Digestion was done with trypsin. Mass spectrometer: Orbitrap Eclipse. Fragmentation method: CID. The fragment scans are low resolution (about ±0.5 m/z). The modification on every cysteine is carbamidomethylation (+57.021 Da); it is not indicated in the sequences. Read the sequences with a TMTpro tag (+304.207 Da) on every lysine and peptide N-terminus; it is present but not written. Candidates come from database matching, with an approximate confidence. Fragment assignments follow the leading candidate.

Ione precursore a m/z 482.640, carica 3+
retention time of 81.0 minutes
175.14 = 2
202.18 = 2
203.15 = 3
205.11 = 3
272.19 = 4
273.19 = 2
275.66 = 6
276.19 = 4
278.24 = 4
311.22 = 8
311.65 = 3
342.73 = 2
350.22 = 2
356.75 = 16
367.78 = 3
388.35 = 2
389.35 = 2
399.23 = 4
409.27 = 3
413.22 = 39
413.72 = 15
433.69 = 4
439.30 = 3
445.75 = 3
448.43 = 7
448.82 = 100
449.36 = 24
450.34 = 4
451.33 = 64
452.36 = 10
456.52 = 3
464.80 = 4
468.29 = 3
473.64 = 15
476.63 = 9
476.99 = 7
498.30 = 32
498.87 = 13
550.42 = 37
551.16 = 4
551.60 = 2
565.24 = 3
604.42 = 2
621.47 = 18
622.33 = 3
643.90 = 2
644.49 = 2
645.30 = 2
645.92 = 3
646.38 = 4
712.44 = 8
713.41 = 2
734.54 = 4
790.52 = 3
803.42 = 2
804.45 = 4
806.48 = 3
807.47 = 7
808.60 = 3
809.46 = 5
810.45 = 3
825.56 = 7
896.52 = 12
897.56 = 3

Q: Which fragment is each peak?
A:
| m/z | ion |
|---|---|
| 311.22 | y3²⁺ |
| 356.75 | b3²⁺ |
| 367.78 | y4²⁺ |
| 413.22 | b4²⁺ |
| 448.82 | b5²⁺ |
| 451.33 | y1 |
| 476.63 | precursor-H2O³⁺ |
| 498.30 | b6²⁺ or y6²⁺ |
| 550.42 | y2 |
| 604.42 | y3-NH3 |
| 621.47 | y3 |
| 622.33 | y3+i |
| 712.44 | b3 |
| 713.41 | b3+i |
| 734.54 | y4 |
| 807.47 | b4-H2O |
| 808.60 | b4-H2O+i |
| 825.56 | b4 |
| 896.52 | b5 |
| 897.56 | b5+i |

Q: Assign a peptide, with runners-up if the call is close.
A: M(+15.99)IFIAVK
Posterior probability: 0.99

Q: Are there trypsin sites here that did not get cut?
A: No, none.

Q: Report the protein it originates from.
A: Antibiotic biosynthesis monooxygenase (KY5_4705, A0A291QE38), residues 1 to 7.